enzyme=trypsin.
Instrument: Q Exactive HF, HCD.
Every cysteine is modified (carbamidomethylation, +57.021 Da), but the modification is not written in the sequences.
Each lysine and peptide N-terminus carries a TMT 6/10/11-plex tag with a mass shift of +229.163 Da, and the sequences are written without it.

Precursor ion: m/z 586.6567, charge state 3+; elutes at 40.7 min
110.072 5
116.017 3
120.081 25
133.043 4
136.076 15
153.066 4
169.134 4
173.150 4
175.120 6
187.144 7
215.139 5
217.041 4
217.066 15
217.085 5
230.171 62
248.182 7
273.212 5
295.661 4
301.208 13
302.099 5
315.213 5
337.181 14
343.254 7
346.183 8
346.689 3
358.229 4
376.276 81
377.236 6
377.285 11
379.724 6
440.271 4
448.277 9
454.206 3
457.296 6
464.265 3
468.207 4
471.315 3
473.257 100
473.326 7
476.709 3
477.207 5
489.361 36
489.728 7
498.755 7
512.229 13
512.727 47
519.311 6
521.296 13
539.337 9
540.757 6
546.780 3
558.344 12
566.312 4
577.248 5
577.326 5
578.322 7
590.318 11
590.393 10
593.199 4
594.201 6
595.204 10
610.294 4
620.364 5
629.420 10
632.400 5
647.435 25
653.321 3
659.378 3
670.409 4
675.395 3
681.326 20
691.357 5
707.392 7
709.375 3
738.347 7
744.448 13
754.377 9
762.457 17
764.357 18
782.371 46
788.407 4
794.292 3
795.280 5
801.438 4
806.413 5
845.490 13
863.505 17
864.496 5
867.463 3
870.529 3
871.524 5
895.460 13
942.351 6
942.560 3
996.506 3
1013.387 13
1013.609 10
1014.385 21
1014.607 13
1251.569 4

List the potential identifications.
FSGCTLTDGTLK (99%)

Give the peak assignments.
- 376.276: y(1)
- 230.171: whole tag
- 782.371: b(5)
- 489.361: y(2)
- 647.435: y(4)
- 120.081: immonium F
- 681.326: b(4)
- 764.357: b(5)-H2O
- 762.457: y(5)
- 863.505: y(6)
- 521.296: b(3)
- 895.460: b(6)
- 845.490: y(6)-H2O
- 744.448: y(5)-H2O
- 629.420: y(4)-H2O
- 754.377: a(5)
- 377.236: b(1)
- 315.213: y(4)-H2O++
- 691.357: y(11)++
- 133.043: immonium C(cam)
- 1251.569: b(10)-H2O
- 464.265: b(2)
- 996.506: b(7)
- 867.463: a(6)